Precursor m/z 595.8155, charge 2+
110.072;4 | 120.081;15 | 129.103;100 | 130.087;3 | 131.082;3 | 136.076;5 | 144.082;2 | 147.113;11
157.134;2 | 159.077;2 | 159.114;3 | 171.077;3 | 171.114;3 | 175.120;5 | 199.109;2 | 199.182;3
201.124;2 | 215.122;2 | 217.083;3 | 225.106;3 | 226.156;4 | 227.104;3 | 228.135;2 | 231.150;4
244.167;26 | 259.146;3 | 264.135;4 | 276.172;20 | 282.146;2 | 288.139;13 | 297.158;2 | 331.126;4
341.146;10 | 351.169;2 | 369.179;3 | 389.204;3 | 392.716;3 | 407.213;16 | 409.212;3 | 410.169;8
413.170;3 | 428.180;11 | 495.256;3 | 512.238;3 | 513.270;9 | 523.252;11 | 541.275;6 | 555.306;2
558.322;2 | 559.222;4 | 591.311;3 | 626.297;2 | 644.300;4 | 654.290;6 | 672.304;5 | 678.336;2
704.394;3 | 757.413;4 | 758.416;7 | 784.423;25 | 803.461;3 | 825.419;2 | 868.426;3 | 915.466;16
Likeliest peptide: FKMPENSIPK - 99%
Mods: none | Precursor error: -0.1 ppm | Intensity explained: 60% | Backbone bonds with an ion: 5 of 9 | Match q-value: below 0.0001 | Precursor neutral mass: 1189.616 Da | Order taken from the database: F1-K2, P4-E5, N6-I8
Labelled peaks:
imm(F)	120.081
y1-H2O+	129.103
y1-NH3+	130.087
y1+	147.113
y2-H2O+	226.156
y2+	244.167
b2-NH3+	259.146
b2+	276.172
internal-ENS	331.126
internal-PEN	341.146
b3-H2O+	389.204
y7++	392.716
b3+	407.213
internal-PENS	428.180
y5+	558.322
y7+	784.423
y8+	915.466

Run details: The protease here was trypsin. Spectra were acquired by HCD fragmentation.